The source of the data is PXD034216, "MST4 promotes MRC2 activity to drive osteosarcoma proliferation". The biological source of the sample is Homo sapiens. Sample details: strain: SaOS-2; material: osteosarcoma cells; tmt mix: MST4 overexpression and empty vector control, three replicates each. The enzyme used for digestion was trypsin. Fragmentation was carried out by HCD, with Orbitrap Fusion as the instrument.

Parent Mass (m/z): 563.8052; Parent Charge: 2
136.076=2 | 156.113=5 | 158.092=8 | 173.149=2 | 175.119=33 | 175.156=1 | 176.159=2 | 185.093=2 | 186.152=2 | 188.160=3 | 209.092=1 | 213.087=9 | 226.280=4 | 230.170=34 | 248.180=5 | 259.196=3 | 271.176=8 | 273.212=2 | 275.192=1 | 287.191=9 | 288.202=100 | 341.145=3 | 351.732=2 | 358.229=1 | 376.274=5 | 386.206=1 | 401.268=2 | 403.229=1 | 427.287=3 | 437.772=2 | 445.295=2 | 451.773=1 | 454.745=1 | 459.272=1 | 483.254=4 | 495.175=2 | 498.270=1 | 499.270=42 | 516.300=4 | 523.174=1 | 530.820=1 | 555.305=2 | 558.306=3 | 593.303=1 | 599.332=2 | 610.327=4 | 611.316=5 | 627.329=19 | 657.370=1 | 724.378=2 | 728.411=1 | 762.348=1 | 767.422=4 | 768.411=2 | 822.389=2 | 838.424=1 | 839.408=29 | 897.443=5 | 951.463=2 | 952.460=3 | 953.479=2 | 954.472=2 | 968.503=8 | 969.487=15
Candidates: {"[TMT6plex]-GPDQPDLR": "98%"}
Monoisotopic mass: 1125.5981 Da
Error: -2.0 ppm
Bonds covered: 6 of 7
Source protein: DNA-binding protein SMUBP-2 (IGHMBP2, P38935)
Protein's organism: Homo sapiens
Observed mass: 1125.596 Da
Peak identities: 175.119 y(1); 288.202 y(2); 403.229 y(3); 287.191 b(1); 499.270 b(3); 627.329 b(4); 724.378 b(5); 839.408 b(6); 158.092 y(1)-NH3; 271.176 y(2)-NH3; 386.206 y(3)-NH3; 483.254 y(4)-NH3; 610.327 y(5)-H2O; 611.316 y(5)-NH3; 822.389 b(6)-NH3; 259.196 a(1); 599.332 a(4); 185.093 internal-PD-CO; 213.087 internal-PD; 341.145 internal-PDQ; 230.170 tag ion